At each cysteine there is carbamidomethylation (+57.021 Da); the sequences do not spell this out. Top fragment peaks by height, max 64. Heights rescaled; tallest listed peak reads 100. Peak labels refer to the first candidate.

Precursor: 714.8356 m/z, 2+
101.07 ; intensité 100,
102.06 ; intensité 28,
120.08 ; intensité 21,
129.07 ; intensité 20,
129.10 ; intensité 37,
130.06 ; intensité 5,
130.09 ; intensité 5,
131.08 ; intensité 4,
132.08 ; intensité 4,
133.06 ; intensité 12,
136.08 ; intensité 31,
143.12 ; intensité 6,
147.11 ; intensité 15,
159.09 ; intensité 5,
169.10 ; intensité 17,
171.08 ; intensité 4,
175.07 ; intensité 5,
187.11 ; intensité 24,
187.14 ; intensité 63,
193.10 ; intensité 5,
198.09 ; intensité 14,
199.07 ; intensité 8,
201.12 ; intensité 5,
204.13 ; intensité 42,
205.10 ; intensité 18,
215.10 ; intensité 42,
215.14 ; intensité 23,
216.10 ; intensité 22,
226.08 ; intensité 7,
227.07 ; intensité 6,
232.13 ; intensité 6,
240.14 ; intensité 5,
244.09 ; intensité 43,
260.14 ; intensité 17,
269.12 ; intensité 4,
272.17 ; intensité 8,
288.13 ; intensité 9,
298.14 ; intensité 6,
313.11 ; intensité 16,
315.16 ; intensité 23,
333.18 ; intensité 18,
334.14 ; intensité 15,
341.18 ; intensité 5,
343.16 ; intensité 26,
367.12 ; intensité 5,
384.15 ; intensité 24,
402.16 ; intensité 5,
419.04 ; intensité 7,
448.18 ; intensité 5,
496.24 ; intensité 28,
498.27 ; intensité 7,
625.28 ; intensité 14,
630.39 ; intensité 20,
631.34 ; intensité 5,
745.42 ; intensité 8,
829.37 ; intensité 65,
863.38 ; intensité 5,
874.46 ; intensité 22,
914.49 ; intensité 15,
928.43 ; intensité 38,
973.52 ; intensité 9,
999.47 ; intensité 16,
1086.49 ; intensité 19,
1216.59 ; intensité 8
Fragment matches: 147.11 [y1], 204.13 [y2], 333.18 [y3], 496.24 [y4], 625.28 [y5], 829.37 [y7], 928.43 [y8], 999.47 [y9], 1086.49 [y10], 215.10 [b2], 343.16 [b3], 129.10 [y1-H2O], 130.09 [y1-NH3], 187.11 [a2], 315.16 [a3], 334.14 [internal GFE], 402.16 [internal DQSA], 101.07 [imm(Q)], 102.06 [imm(E)], 120.08 [imm(F)], 136.08 [imm(Y)]
Candidate: VDQSAVGFEYQ[Deamidated]GK (prob. 99%)
Calculated monoisotopic mass: 1427.6569 Da | Explained intensity: 54% | Protein's organism: Homo sapiens | Measured neutral mass: 1427.657 Da | Stretches of unproven order: V1-D2, G7-F8

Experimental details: Sample organism: Homo sapiens. Conditions of this sample: method: SILAC spike-in standard, Q Exactive LC-MS/MS. Proteolytic enzyme: trypsin. For these spectra the fragmentation method was HCD.